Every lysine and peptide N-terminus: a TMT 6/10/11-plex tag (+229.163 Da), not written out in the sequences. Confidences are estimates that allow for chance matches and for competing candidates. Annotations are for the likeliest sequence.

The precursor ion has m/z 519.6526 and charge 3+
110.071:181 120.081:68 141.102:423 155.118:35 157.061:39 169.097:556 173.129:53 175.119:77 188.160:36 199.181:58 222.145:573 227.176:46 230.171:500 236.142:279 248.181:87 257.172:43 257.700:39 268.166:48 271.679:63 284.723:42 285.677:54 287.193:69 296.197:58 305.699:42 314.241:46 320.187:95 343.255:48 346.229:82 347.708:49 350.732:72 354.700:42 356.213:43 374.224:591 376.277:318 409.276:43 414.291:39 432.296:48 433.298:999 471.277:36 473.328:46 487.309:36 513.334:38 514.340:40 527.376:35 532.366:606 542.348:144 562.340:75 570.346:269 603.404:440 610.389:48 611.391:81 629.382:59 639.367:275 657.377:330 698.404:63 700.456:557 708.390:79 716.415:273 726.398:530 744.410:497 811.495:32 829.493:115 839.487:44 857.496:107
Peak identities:
y_1 376.28
y_2 433.30
y_3 532.37
y_4 603.40
y_5 700.46
y_5(2+) 350.73
b_1 287.19
b_2 374.22
b_3 471.28
b_4 570.35
b_5 657.38
b_6 744.41
b_7 857.50
b_2-H2O 356.21
b_5-H2O 639.37
b_6-H2O 726.40
b_7-H2O 839.49
a_2 346.23
a_4 542.35
a_5 629.38
a_6 716.42
a_7 829.49
internal-PA-CO 141.10
internal-PA 169.10
internal-PAV 268.17
intact tag 230.17
Best match: GSPVSSLPAVGK
Reliability: confident, 99%
Calculated mass: 1555.9339 Da
Precursor error: +1.3 ppm
Share of listed intensity explained: 74%
Organism: Homo sapiens
Measured neutral mass: 1555.936 Da
Residues whose order the peaks leave open: none

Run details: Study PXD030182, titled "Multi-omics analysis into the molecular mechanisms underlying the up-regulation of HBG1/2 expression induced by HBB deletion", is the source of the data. Sample origin: Homo sapiens. Conditions of this sample: strain: HUDEP2; material: cells; mixed conditions: wild type and HBB knockout. The sample was digested using trypsin. MS instrument: LTQ Orbitrap | fragmentation: HCD.